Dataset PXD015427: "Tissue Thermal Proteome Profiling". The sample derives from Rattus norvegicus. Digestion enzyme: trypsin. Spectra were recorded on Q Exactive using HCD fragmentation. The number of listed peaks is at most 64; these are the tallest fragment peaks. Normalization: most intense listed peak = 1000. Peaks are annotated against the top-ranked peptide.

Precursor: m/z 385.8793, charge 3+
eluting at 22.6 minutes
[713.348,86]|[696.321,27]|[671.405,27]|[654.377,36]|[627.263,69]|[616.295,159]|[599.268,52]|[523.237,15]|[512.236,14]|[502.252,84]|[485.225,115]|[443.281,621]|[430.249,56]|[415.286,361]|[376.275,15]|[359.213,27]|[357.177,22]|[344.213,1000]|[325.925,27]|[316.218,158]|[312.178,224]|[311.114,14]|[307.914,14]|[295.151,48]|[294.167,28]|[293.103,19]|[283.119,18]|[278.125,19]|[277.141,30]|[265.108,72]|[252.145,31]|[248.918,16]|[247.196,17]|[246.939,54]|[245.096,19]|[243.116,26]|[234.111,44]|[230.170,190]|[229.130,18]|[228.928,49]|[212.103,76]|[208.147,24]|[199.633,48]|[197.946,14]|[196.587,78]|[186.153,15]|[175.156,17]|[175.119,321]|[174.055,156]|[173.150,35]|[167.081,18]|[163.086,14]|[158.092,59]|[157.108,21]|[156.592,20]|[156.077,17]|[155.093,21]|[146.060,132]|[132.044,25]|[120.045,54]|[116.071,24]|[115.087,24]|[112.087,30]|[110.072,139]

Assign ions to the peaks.
b1 = 344.213 | b2 = 443.281 | a2 = 415.286 | y1 = 175.119 | y2 = 312.178 | cleaved tag = 230.170 | y4 = 616.295 | a1 = 316.218 | immonium H = 110.072 | y3-NH3 = 485.225 | y5 = 713.348 | y3 = 502.252 | PN internal = 212.103 | y1-NH3 = 158.092 | y4-NH3 = 599.268 | y2-NH3 = 295.151 | b4 = 654.377 | immonium R-NH3 = 112.087 | y2-H2O = 294.167 | y5-NH3 = 696.321 | y3-NH3++ = 243.116 | y5++ = 357.177 | y1-H2O = 157.108 | y2++ = 156.592

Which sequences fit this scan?
(tmt)-NVPNW(kyn)HR
Confidence: probable

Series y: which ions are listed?
y1, y2, y3, y4 and y5.

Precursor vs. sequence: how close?
The mass error is +1.1 ppm, as the calculated m/z is 385.8789.

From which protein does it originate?
GTP-binding nuclear protein Ran (Ran, P62828), residues 100 to 106 (other genes whose proteins hold it: 1).

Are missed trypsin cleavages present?
No site was missed.